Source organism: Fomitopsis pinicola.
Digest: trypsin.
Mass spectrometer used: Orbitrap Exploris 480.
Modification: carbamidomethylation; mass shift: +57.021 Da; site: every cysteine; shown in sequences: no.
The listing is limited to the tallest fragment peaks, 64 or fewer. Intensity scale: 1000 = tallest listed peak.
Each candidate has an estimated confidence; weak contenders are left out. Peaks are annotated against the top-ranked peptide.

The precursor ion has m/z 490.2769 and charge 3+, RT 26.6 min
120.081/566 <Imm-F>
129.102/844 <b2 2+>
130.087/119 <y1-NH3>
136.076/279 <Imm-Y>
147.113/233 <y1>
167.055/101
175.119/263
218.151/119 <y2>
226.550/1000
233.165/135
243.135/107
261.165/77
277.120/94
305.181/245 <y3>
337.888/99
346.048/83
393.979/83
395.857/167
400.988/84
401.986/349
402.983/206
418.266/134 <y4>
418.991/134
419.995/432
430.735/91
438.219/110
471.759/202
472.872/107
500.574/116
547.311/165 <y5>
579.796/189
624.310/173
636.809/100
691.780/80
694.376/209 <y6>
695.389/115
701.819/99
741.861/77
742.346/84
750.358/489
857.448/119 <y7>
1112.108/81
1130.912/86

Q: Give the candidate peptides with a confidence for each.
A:
  KKNIQYFEISAK - confident